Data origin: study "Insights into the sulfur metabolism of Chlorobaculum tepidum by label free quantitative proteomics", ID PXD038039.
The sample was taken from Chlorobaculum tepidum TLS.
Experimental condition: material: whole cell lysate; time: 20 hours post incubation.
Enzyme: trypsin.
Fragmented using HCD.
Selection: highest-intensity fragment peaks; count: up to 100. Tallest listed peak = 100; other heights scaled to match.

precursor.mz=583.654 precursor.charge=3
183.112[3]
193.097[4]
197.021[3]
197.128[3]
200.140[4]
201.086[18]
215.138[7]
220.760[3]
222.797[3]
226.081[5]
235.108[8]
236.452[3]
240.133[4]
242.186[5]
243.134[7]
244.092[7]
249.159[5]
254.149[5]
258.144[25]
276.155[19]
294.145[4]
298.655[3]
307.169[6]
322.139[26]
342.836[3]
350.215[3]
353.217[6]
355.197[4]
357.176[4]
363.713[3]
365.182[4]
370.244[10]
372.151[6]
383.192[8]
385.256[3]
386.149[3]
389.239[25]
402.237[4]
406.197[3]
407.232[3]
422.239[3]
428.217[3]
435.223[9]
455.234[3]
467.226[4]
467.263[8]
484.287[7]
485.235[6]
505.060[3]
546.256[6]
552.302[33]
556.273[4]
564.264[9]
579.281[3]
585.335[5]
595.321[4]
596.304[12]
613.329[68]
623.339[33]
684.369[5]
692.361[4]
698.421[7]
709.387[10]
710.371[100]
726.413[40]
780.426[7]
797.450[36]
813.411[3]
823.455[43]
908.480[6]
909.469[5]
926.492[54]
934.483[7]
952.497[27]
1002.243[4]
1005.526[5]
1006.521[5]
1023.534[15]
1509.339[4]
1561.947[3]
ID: KLQNELAELSAYLEK
Confidence: very strong
Modifications: none | Molecular formula: C78H129N19O26 | Theoretical neutral mass: 1747.9356 Da | Matched intensity: 86% | Bond coverage: 12 of 14 | From protein: DNA-directed RNA polymerase subunit beta (rpoB, Q8KG15)
Peak labels: 276.16 [y2], 389.24 [y3], 552.30 [y4], 623.34 [y5], 710.37 [y6], 823.46 [y7], 952.50 [y8], 1023.53 [y9], 242.19 [b2], 370.24 [b3], 484.29 [b4], 613.33 [b5], 307.17 [b5^2+], 726.41 [b6], 363.71 [b6^2+], 797.45 [b7], 926.49 [b8], 258.14 [y2-H2O], 692.36 [y6-H2O], 934.48 [y8-H2O], 1005.53 [y9-H2O], 353.22 [b3-NH3], 467.26 [b4-NH3], 595.32 [b5-H2O], 596.30 [b5-NH3], 298.66 [b5-NH3^2+], 709.39 [b6-NH3], 355.20 [b6-NH3^2+], 780.43 [b7-NH3], 908.48 [b8-H2O], 909.47 [b8-NH3], 455.23 [b8-NH3^2+], 585.34 [a5], 698.42 [a6], 201.09 [AE internal], 215.14 [EL-CO internal], 226.08 [NE-H2O internal], 235.11 [AY internal], 243.13 [EL internal], 244.09 [NE internal], 322.14 [SAY internal], 357.18 [NEL internal], 372.15 [QNE internal], 406.20 [YLE internal], 428.22 [NELA internal], 435.22 [LSAY internal], 485.24 [LQNE internal], 1006.52 [y9-H2O 13C]